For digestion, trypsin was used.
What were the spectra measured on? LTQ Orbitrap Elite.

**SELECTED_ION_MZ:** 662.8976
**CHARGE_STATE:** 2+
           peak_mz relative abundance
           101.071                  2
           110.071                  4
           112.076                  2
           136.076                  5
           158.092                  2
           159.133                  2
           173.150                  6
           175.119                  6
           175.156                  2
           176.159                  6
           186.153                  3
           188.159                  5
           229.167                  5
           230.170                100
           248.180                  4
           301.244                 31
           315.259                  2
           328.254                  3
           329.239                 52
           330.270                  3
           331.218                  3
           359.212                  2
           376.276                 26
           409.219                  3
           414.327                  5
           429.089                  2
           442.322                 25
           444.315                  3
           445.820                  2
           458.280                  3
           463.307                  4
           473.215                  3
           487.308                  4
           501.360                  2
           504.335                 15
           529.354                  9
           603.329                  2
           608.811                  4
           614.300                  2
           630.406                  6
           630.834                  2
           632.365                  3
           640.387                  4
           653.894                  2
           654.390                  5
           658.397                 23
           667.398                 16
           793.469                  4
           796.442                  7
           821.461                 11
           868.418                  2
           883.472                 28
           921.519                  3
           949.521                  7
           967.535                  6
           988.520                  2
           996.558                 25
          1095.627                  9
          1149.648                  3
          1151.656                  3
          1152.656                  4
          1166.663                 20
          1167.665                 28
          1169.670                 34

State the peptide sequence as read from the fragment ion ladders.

The precursor sits at m/z 662.8976 with charge 2+, so the neutral mass is 1323.781 Da.

In the y series, reading runs from the C-terminus and begins at water plus a proton (19.018):
y1 376.276: +357.258 = K(+229.16)
y2 504.335: +128.059 = Q
y3 667.398: +163.063 = Y
y4 796.442: +129.044 = E
y5 883.472: +87.030 = S
y6 996.558: +113.086 = L/I
Delta mass, final y ion to intact peptide (MH+): 328.23 = V with the terminal +229.16

b series, N-terminal end first, starting from the mass of a proton (1.007):
b1 329.239: +328.232 = V with the terminal +229.16
b2 442.322: +113.083 = L/I
b3 529.354: +87.032 = S
b4 658.397: +129.043 = E
b5 821.461: +163.064 = Y
b6 949.521: +128.060 = Q
Whole peptide (MH+, less water) minus the last b ion: 357.26 = K(+229.16)

We match the spectrum to (+229.16)-VISEYQK(+229.16), calculated mass 1323.780 Da. The steps do not tell L from I, so the letters chosen there are not shown by the ladders.

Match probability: 0.99
Fragment ions: 101.071 [imm Q], 136.076 [imm Y], 230.170 [cleaved tag], 301.244 [a1], 329.239 [b1], 376.276 [y1], 414.327 [a2], 442.322 [b2], 487.308 [y2-NH3], 501.360 [a3], 504.335 [y2], 529.354 [b3], 630.406 [a4], 640.387 [b4-H2O], 653.894 [parent-H2O++], 654.390 [parent-NH3++], 658.397 [b4], 667.398 [y3], 793.469 [a5], 796.442 [y4], 821.461 [b5], 883.472 [y5], 921.519 [a6], 949.521 [b6], 996.558 [y6]